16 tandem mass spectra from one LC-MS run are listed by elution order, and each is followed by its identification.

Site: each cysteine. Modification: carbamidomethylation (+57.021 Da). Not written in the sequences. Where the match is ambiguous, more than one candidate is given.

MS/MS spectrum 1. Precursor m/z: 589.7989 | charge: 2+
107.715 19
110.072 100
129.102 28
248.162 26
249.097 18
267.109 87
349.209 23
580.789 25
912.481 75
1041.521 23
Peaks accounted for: 110.072 = imm. H | 267.109 = b2 | 912.481 = y8 | 129.102 = y1-H2O | 248.162 = y2 | 580.789 = p-H2O^2 | 349.209 = y3 | 1041.521 = y9 | 249.097 = b2-H2O
Peptide candidates:
- HEGHQLQTTK (highly likely)
Formula: C49H79N17O17
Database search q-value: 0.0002
Residues whose order the peaks leave open: G3-Q7, T9-K10

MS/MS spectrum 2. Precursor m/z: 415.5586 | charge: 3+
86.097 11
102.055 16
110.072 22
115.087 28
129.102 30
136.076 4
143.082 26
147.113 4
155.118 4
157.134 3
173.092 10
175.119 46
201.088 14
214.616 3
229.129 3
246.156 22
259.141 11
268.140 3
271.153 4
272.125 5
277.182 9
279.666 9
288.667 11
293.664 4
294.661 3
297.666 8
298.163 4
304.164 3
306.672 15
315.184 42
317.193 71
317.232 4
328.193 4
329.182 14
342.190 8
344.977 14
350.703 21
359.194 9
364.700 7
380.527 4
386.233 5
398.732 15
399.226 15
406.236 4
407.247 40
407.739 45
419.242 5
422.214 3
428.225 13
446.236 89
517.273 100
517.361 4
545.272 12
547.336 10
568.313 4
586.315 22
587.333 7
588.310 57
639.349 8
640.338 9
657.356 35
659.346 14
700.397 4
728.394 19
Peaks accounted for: 517.273 = y5 | 446.236 = y4 | 317.193 = y3 | 588.310 = y6 | 175.119 = y1 | 657.356 = b6 | 129.102 = b2^2 | 115.087 = internal-AA-CO | 143.082 = internal-AA | 246.156 = y2 | 586.315 = b5 | 728.394 = b7 | 102.055 = imm. E | 329.182 = b6^2 | 659.346 = y7 | 201.088 = internal-EA | 428.225 = y4-H2O | 259.141 = y5^2 | 173.092 = internal-EA-CO | 639.349 = b6-H2O | 364.700 = b7^2 | 272.125 = internal-EAA | 700.397 = a7 | 293.664 = b5^2 | 568.313 = b5-H2O | 214.616 = y4-H2O^2 | 229.129 = y2-NH3 | 294.661 = y6^2
Peptide candidates:
- KKEEAAAAEAAR (almost certain)
Formula: C51H89N17O19
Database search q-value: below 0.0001
Residues whose order the peaks leave open: E3-A5

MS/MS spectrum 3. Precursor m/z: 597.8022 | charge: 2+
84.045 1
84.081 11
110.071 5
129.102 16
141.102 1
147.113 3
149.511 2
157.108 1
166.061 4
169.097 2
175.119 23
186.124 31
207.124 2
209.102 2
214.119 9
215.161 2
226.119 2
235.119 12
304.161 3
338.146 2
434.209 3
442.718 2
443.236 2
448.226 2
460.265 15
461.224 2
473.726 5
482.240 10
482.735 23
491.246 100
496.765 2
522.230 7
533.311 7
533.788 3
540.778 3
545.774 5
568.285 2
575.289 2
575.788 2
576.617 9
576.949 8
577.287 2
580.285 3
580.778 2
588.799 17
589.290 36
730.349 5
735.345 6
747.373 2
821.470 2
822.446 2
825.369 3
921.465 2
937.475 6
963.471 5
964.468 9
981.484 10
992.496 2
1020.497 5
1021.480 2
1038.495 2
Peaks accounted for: 491.246 = y8^2 | 589.290 = p-NH3^2 | 186.124 = a2 | 175.119 = y1 | 482.735 = y8-NH3^2 | 588.799 = p-H2O^2 | 460.265 = y3 | 235.119 = internal-PH | 482.240 = y8-H2O^2 | 981.484 = y8 | 214.119 = b2 | 522.230 = internal-PHTAD | 735.345 = b7 | 730.349 = y6-NH3 | 963.471 = y8-H2O | 110.071 = imm. H | 434.209 = y7-NH3^2 | 304.161 = y2 | 540.778 = y9^2 | 747.373 = y6 | 575.289 = y4 | 442.718 = y7^2 | 207.124 = internal-PH-CO | 443.236 = y3-NH3 | 448.226 = b4 | 84.045 = imm. E-H2O | 157.108 = y1-H2O
Peptide candidates:
- NVPHTADRER (almost certain)
Formula: C48H79N19O17
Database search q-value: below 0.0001
Residues whose order the peaks leave open: T5-A6

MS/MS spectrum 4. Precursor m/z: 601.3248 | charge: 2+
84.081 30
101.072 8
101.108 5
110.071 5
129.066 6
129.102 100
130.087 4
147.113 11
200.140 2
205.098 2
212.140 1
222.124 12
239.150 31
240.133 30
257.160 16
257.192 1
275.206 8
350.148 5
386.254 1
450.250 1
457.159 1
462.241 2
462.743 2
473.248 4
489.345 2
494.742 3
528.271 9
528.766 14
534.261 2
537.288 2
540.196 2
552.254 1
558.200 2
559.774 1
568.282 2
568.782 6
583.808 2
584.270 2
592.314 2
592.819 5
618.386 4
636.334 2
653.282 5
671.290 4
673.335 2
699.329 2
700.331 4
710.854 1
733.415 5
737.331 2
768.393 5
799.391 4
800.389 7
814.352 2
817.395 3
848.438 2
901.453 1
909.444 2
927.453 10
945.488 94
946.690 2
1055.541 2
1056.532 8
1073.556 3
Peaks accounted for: 129.102 = y1-H2O | 945.488 = y8 | 239.150 = b2-H2O | 240.133 = b2-NH3 | 84.081 = imm. K-NH3 | 257.160 = b2 | 528.766 = y9-NH3^2 | 147.113 = y1 | 927.453 = b8 | 528.271 = b9^2 | 101.072 = imm. Q | 1056.532 = y9-NH3 | 275.206 = y2 | 592.819 = p-NH3^2 | 733.415 = y6 | 101.108 = a1 | 473.248 = y8^2 | 618.386 = y5 | 671.290 = internal-PDDETI | 130.087 = y1-NH3 | 1073.556 = y9 | 1055.541 = b9 | 909.444 = b8-H2O | 489.345 = y4 | 848.438 = y7 | 814.352 = b7 | 584.270 = b5 | 592.314 = p-H2O^2 | 457.159 = internal-PDDE
Peptide candidates:
- KQPDDETIKK (almost certain)
Formula: C51H88N14O19
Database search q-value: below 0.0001
Residues whose order the peaks leave open: none

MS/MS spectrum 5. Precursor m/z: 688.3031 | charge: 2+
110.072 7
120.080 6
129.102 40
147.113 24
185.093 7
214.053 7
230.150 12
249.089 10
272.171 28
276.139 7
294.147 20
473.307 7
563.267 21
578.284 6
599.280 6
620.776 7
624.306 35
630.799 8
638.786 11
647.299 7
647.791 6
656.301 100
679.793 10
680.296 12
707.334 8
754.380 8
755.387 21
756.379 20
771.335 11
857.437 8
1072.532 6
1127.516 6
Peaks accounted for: 656.301 = p-CH4SO^2 | 129.102 = y1-H2O | 147.113 = y1 | 294.147 = y2 | 230.150 = y2-CH4SO | 680.296 = p-NH3^2 13C | 771.335 = y7 | 249.089 = b2 | 679.793 = p-NH3^2 | 707.334 = y7-CH4SO | 185.093 = b2-CH4SO | 276.139 = y2-H2O | 120.080 = imm. F | 1127.516 = y10 | 599.280 = y5
Peptide candidates:
- TM(ox)NNKGDGTFM(ox)K (highly likely)
Formula: C55H90N16O21S2
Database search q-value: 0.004
Residues whose order the peaks leave open: T1-M2, N3-K5, G6-D7, G8-F10

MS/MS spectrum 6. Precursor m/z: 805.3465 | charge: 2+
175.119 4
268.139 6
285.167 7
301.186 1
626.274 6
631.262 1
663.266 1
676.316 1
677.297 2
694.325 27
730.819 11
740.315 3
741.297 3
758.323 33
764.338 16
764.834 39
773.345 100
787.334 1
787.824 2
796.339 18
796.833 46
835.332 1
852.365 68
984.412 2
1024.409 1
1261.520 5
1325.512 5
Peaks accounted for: 773.345 = p-CH4SO^2 | 852.365 = y6 | 796.833 = p-NH3^2 | 758.323 = b7 | 694.325 = b7-CH4SO | 796.339 = p-H2O^2 | 285.167 = b2 | 268.139 = b2-NH3 | 626.274 = y4 | 1261.520 = y11-CH4SO | 1325.512 = y11 | 175.119 = y1 | 741.297 = b7-NH3 | 740.315 = b7-H2O | 984.412 = b9 | 663.266 = y11^2 | 1024.409 = y8 | 631.262 = y11-CH4SO^2 | 835.332 = y6-NH3
Peptide candidates:
- QRPGM(ox)GDPEQCYR (highly likely)
Formula: C64H100N22O23S2
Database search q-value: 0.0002
Residues whose order the peaks leave open: Q1-R2, P3-M5, G6-D7, P8-E9, Q10-Y12

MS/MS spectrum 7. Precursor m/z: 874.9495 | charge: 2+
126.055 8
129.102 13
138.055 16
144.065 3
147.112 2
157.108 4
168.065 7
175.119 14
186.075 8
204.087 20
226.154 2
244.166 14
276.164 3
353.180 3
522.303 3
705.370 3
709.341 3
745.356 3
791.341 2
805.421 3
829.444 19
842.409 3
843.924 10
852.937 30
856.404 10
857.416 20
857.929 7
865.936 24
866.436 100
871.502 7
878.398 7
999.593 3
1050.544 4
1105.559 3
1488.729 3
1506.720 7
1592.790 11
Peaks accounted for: 866.436 = p-NH3^2 | 865.936 = p-H2O^2 | 175.119 = y1 | 1592.790 = y15 | 871.502 = y9 | 878.398 = b7 | 157.108 = y1-H2O | 276.164 = y2 | 999.593 = y10 | 226.154 = internal-KP
Peptide candidates:
- RCTACTKPITGIGGTR (highly likely)
Formula: C70H125N25O23S2
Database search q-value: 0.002
Residues whose order the peaks leave open: C2-T6, P8-G14

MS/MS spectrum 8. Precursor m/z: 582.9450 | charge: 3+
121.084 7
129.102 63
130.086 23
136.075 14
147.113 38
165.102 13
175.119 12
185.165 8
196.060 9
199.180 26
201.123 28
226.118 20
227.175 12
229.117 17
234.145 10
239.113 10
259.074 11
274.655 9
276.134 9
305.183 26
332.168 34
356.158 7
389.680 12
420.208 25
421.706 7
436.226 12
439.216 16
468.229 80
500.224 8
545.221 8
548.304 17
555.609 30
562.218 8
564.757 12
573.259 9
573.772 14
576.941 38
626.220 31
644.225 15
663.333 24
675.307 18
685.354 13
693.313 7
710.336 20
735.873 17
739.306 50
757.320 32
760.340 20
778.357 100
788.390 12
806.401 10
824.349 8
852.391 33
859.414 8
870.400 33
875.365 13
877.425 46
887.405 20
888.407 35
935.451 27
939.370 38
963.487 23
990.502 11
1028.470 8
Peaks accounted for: 778.357 = y7 | 129.102 = y1-H2O | 739.306 = b6-H2O | 877.425 = y8 | 147.113 = y1 | 576.941 = p-H2O^3 | 332.168 = y6^2 | 870.400 = b7 | 852.391 = b7-H2O | 757.320 = b6 | 626.220 = b5-H2O | 199.180 = internal-LL-CO | 305.183 = y3 | 420.208 = y4 | 663.333 = y6 | 130.086 = y1-NH3 | 760.340 = y7-H2O | 548.304 = y5 | 735.873 = y13^2 | 439.216 = y8^2 | 644.225 = b5 | 685.354 = y12^2 | 227.175 = internal-LL | 389.680 = y7^2 | 259.074 = b2-H2O | 990.502 = y9 | 239.113 = internal-TH | 234.145 = y2 | 806.401 = b7-CH4SO | 274.655 = y5^2 | 859.414 = y8-H2O
Peptide candidates:
- EM(ox)THELLVDDKDASK (almost certain)
Formula: C72H119N19O29S
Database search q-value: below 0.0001
Residues whose order the peaks leave open: E1-M2, H4-E5

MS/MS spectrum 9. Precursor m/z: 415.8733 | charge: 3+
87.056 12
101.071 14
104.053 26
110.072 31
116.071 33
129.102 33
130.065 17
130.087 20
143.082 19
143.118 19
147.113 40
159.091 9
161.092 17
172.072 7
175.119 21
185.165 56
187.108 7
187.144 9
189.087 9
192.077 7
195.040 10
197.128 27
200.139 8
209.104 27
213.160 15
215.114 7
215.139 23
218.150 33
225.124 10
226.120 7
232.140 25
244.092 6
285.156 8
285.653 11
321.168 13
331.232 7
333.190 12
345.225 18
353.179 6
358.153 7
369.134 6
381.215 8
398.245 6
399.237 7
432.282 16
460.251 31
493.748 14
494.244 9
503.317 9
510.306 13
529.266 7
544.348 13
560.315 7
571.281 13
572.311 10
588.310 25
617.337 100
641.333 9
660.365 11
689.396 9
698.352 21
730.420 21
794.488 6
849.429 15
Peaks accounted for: 147.113 = y1 | 218.150 = y2 | 129.102 = y1-H2O | 110.072 = imm. H | 130.087 = y1-NH3 | 161.092 = a2 | 432.282 = y4 | 849.429 = y7 | 493.748 = y8^2 | 571.281 = y10-NH3^2 | 503.317 = y5 | 689.396 = y6 | 189.087 = b2 | 159.091 = imm. W | 200.139 = y2-H2O | 331.232 = y3 | 529.266 = y9^2 | 353.179 = y9^3 | 369.134 = internal-AHC
Peptide candidates:
- STAHCWATIAK (almost certain)
Formula: C54H84N16O16S
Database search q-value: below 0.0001
Residues whose order the peaks leave open: S1-T2

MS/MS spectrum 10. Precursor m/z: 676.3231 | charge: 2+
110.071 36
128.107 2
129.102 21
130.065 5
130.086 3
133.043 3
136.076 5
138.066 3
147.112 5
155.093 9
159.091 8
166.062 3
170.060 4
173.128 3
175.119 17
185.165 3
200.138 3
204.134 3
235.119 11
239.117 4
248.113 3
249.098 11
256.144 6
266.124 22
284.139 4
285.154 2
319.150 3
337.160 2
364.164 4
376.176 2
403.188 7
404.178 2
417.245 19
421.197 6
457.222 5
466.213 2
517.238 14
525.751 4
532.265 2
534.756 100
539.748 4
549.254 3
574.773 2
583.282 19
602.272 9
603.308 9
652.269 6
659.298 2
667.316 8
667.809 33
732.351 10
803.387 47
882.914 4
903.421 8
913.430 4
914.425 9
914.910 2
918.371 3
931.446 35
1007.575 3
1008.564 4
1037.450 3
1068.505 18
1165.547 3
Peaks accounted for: 534.756 = y9^2 | 803.387 = y7 | 110.071 = imm. H | 931.446 = y8 | 667.809 = p-NH3^2 | 266.124 = internal-HQ | 583.282 = y10^2 | 417.245 = y3 | 1068.505 = y9 | 175.119 = y1 | 235.119 = internal-PH | 732.351 = y6 | 603.308 = y5 | 914.425 = y8-NH3 | 667.316 = p-H2O^2 | 159.091 = imm. W | 403.188 = b3-H2O | 256.144 = a2 | 421.197 = b3 | 457.222 = y8-H2O^2 | 913.430 = y8-H2O | 525.751 = y9-H2O^2 | 284.139 = b2 | 1165.547 = y10 | 549.254 = b4 | 918.371 = b8-NH3 | 337.160 = internal-HQA | 574.773 = y10-NH3^2
Peptide candidates:
- WPHQAEADLER (almost certain)
Formula: C59H86N18O19
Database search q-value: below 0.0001
Residues whose order the peaks leave open: A7-D8, L9-E10

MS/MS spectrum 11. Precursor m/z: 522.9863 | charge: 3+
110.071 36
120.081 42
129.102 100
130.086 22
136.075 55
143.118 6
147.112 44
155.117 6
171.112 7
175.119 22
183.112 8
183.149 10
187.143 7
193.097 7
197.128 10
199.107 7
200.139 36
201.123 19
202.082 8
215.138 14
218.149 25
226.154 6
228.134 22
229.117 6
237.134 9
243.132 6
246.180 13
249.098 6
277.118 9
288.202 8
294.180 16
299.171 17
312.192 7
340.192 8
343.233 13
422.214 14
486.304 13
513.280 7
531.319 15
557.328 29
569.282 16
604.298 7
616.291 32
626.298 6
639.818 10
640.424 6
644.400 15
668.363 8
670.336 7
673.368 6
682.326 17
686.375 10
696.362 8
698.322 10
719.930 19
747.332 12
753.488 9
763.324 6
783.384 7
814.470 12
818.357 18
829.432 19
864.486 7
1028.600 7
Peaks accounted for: 129.102 = y1-H2O | 147.112 = y1 | 200.139 = y2-H2O | 557.328 = y5 | 218.149 = y2 | 130.086 = y1-NH3 | 201.123 = y2-NH3 | 719.930 = y13^2 | 343.233 = internal-TIK | 814.470 = y7 | 686.375 = y6 | 753.488 = b7 | 668.363 = y6-H2O | 1028.600 = y9 | 312.192 = b6-NH3^2 | 226.154 = b2
Peptide candidates:
- KPTIVTIKEPIEAK (almost certain)
Formula: C72H127N17O21
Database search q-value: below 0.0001
Residues whose order the peaks leave open: T3-V5, T6-I7, P10-E12

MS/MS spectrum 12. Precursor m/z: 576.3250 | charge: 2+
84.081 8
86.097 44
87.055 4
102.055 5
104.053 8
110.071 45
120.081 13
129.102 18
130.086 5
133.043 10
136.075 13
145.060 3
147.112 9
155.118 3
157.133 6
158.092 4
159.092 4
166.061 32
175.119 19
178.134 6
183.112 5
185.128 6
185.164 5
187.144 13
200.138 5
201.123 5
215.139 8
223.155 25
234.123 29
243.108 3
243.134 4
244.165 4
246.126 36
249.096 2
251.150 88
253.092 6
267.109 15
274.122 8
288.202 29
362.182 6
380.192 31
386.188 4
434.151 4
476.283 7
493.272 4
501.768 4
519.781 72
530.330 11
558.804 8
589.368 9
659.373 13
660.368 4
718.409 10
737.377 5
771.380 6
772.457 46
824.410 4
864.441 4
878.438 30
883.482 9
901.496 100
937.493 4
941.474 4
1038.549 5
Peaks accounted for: 901.496 = y7 | 251.150 = b2 | 519.781 = y8^2 | 772.457 = y6 | 110.071 = imm. H | 86.097 = imm. L/I | 380.192 = b3 | 288.202 = y2 | 223.155 = a2 | 175.119 = y1 | 267.109 = internal-HE | 659.373 = y5 | 530.330 = y4 | 883.482 = y7-H2O | 215.139 = internal-EL-CO | 362.182 = b3-H2O | 1038.549 = y8 | 102.055 = imm. E | 243.134 = internal-EL | 864.441 = b7 | 158.092 = y1-NH3 | 493.272 = b4 | 249.096 = internal-HE-H2O
Peptide candidates:
- LHELELELR (almost certain)
Formula: C51H86N14O16
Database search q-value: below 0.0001
Residues whose order the peaks leave open: L6-E7

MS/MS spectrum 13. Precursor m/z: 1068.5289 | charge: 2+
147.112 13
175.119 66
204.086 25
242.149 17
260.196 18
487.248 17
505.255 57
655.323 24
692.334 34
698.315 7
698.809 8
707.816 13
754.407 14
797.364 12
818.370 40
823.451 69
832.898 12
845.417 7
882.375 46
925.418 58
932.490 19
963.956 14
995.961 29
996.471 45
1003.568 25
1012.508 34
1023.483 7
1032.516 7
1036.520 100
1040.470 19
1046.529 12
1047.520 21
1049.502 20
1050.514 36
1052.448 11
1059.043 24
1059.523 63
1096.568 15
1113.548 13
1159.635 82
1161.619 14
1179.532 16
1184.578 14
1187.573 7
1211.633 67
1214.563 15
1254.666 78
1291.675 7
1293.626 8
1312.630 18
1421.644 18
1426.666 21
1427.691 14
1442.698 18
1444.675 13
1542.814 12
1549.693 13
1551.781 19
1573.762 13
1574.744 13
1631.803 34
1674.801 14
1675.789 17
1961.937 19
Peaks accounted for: 1211.633 = b10 | 175.119 = y1 | 1059.523 = p-H2O^2 | 925.418 = y7 | 505.255 = y4 | 1631.803 = b13 | 655.323 = y10^2 | 1961.937 = b16 | 1421.644 = y11-NH3 | 242.149 = b2 | 1549.693 = y12-NH3 | 797.364 = y6
Peptide candidates:
- LQQSLQELRDQYEAQMR (highly likely)
Formula: C89H146N28O31S
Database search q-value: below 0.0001
Residues whose order the peaks leave open: L1-Q2, Q3-E7, L8-D10, Y12-E13, A14-M16

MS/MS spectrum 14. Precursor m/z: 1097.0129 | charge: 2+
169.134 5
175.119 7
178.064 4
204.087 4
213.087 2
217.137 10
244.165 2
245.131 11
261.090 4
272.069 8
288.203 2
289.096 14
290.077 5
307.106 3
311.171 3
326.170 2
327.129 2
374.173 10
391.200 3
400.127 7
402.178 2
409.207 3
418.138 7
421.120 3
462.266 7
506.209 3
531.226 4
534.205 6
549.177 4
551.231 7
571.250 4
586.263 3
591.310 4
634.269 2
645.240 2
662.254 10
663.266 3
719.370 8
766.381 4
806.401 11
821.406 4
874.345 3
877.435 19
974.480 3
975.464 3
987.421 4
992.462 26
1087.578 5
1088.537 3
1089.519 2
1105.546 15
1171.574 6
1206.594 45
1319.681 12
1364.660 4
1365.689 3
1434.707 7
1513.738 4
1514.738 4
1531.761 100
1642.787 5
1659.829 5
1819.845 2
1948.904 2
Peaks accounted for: 1531.761 = y15 | 1206.594 = y12 | 992.462 = y10 | 877.435 = y9 | 1105.546 = y11 | 289.096 = internal-CQ | 1319.681 = y13 | 806.401 = y8 | 245.131 = b2 | 217.137 = a2 | 374.173 = b3 | 719.370 = y7 | 462.266 = y4 | 418.138 = internal-ECQ | 400.127 = internal-ECQ-H2O | 175.119 = y1 | 1434.707 = y14 | 534.205 = b4 | 1642.787 = y16-NH3 | 1659.829 = y16 | 766.381 = y15^2 | 591.310 = y5 | 821.406 = y16-H2O^2 | 549.177 = internal-MECQ | 1514.738 = y15-NH3 | 987.421 = b8 | 1513.738 = y15-H2O | 261.090 = internal-ME | 421.120 = internal-MEC | 506.209 = a4 | 874.345 = b7 | 1819.845 = y17 | 213.087 = internal-PD | 288.203 = y2 | 645.240 = b5-NH3 | 1948.904 = y18 | 326.170 = internal-PDI
Peptide candidates:
- LMECQPDITIDASGAESSIR (almost certain)
Formula: C89H149N25O35S2
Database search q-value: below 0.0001
Residues whose order the peaks leave open: L1-M2, G14-A15

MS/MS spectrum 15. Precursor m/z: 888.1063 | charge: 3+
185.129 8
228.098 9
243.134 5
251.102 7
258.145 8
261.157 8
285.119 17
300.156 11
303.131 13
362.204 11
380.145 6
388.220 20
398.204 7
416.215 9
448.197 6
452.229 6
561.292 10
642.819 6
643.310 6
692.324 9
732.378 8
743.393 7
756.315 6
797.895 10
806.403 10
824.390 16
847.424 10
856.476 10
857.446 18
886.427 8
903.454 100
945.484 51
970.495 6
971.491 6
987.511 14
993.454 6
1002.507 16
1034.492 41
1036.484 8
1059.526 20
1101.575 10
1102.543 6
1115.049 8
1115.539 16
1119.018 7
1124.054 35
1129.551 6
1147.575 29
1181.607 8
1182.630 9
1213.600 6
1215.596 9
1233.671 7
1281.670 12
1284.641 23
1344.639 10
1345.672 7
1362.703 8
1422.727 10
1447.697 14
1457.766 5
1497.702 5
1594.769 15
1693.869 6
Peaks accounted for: 903.454 = y9 | 945.484 = y17^2 | 1034.492 = y10 | 1124.054 = y20^2 | 1147.575 = y11 | 1284.641 = y12 | 1059.526 = y19^2 | 388.220 = a5 | 285.119 = b4-H2O | 1002.507 = y18^2 | 1115.539 = y20-NH3^2 | 1594.769 = y14 | 1447.697 = y13 | 303.131 = b4 | 362.204 = y3 | 300.156 = internal-GIE | 806.403 = y8 | 847.424 = y15^2 | 561.292 = y5 | 797.895 = y14^2 | 228.098 = b3-H2O | 416.215 = b5 | 1215.596 = b12 | 1115.049 = y20-H2O^2 | 261.157 = y2 | 258.145 = internal-SGI | 886.427 = y9-NH3 | 398.204 = b5-H2O | 743.393 = internal-PVVFYH | 756.315 = b8-NH3 | 452.229 = y9^2 | 642.819 = y12^2 | 448.197 = internal-FYH | 1497.702 = b14-H2O | 243.134 = internal-IE
Peptide candidates:
- ASSGIENNPVVFYHLMPGSTAQTNK (almost certain)
Formula: C116H180N32O38S
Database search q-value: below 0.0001
Residues whose order the peaks leave open: A1-G4, P9-V10, G18-T20, A21-Q22, N24-K25

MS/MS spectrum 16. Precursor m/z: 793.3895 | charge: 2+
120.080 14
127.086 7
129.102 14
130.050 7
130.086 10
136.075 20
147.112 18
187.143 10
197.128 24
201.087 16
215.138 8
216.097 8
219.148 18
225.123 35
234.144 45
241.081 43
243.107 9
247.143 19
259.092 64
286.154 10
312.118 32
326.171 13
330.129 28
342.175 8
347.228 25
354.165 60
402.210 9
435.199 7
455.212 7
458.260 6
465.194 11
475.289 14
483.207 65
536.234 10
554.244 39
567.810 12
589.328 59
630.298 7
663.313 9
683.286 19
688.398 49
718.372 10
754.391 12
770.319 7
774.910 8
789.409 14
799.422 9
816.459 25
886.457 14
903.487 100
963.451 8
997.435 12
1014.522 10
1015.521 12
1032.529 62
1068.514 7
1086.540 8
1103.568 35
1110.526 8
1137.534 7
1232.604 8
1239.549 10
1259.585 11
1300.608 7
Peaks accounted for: 903.487 = y8 | 483.207 = b4 | 259.092 = internal-EE | 1032.529 = y9 | 354.165 = b3 | 589.328 = y5 | 688.398 = y6 | 234.144 = y2 | 241.081 = internal-EE-H2O | 554.244 = b5 | 225.123 = b2 | 1103.568 = y10 | 312.118 = internal-EEA-H2O | 330.129 = internal-EEA | 816.459 = y7 | 347.228 = y3 | 197.128 = a2 | 683.286 = b6 | 147.112 = y1 | 201.087 = internal-EA | 129.102 = y1-H2O | 475.289 = y4 | 886.457 = y8-NH3 | 326.171 = a3 | 1015.521 = y9-H2O 13C | 997.435 = b9 | 465.194 = b4-H2O | 130.086 = y1-NH3 | 1014.522 = y9-H2O | 1239.549 = b11 | 536.234 = b5-H2O | 799.422 = y7-NH3 | 243.107 = internal-NQ | 216.097 = internal-SQ | 1086.540 = y10-NH3 | 342.175 = internal-QVN | 1232.604 = y11 | 455.212 = a4 | 770.319 = b7 | 458.260 = y4-NH3
Peptide candidates:
- (pyro)-QLEEAESQVNQLSK (almost certain)
Formula: C66H108N18O27
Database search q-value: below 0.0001
Residues whose order the peaks leave open: Q1-L2

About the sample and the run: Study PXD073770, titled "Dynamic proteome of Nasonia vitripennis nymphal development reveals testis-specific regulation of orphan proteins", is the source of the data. Sample origin: Nasonia vitripennis. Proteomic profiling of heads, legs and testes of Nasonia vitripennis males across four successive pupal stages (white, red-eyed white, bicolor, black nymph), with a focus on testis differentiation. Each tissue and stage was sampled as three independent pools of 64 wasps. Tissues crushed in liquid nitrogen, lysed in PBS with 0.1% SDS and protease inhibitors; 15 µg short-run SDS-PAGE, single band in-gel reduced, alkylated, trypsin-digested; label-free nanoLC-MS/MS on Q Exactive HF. Proteins were digested with trypsin. The spectra were recorded on Q Exactive HF.